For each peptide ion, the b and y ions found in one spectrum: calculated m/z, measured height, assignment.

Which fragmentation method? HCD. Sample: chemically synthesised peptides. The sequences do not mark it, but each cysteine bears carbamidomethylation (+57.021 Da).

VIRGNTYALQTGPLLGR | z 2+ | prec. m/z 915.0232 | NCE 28
175.119	95	y1
232.140	35	y2
369.261	100	b3
612.383	34	y6
713.430	36	y7
808.947	66	y15 2+
841.489	36	y8
875.473	29	b8
954.573	73	y9
988.557	36	b9
1025.610	63	y10
1188.674	66	y11
1217.664	28	b11
1274.685	35	b12
1460.786	68	y14

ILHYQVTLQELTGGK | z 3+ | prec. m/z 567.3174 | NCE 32
147.113	11	y1
181.605	1	y4 2+
204.134	19	y2
227.175	7	b2
238.147	2	y5 2+
261.156	64	y3
302.669	1	y6 2+
328.182	16	b5 2+
362.203	100	y4
364.234	47	b3
366.698	8	y7 2+
377.716	6	b6 2+
423.240	8	y8 2+
428.240	35	b7 2+
473.764	1	y9 2+
475.287	68	y5
484.782	6	b8 2+
527.298	19	b4
548.811	2	b9 2+
587.327	4	y11 2+
604.330	98	y6
613.332	4	b10 2+
655.356	62	b5
732.389	89	y7
737.388	4	y13 2+
754.425	43	b6
777.420	1	b14 2+
793.930	1	y14 2+
845.473	44	y8
855.472	34	b7
946.520	18	y9
968.556	7	b8
1045.589	2	y10
1096.615	3	b9
1173.647	1	y11
1225.658	3	b10
1336.711	1	y12

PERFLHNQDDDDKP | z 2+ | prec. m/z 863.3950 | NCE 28
244.166	14	y2
359.193	8	y3
383.204	5	b3
589.246	4	y5
626.789	6	b10 2+
643.356	8	b5
684.302	12	b11 2+
741.816	36	b12 2+
780.415	11	b6
805.863	100	b13 2+
814.869	8	y13 2+
894.458	4	b7
1137.544	6	b9
1252.571	5	b10
1367.597	7	b11
1482.624	6	b12